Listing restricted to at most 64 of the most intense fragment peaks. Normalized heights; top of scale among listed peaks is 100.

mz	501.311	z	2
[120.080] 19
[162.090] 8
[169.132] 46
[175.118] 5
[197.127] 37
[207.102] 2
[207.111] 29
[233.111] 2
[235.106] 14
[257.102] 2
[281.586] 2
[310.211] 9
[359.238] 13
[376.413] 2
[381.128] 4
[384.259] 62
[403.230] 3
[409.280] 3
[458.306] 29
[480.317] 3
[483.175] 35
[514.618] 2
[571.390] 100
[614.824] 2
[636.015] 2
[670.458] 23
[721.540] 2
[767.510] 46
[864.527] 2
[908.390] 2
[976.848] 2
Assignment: FSPVLVALR - 0.99
Modified residues: none
Chemical formula: C48H80N12O11
Theoretical neutral mass: 1000.6070 Da
Share of listed intensity explained: 85%
Cleavages seen: 6 of 8
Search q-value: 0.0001
Stretches of unproven order: F1-S2, A7-L8
Fragment assignments:
120.08: imm. F
169.13: internal PV-CO
175.12: y1
197.13: internal PV
207.11: a2
235.11: b2
310.21: internal PVL
359.24: y3
384.26: y7²⁺
409.28: internal PVLV
458.31: y4
480.32: internal PVLVA
571.39: y5
670.46: y6
767.51: y7

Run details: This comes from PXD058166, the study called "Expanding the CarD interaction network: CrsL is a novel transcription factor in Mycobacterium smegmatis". Source species: Mycolicibacterium smegmatis. Experimental condition: material: cells; genotype: ApeB-FLAG; treatment: anhydrotetracycline induction; dose: 10 ng/mL anhydrotetracycline; time: stationary phase (24 h); medium: Middlebrook 7H9 with 0.2% glycerol and 0.05% Tween 80; extract: anti-FLAG immunoprecipitation eluate. The proteins were cleaved with trypsin. Measured on Orbitrap Fusion Lumos (HCD).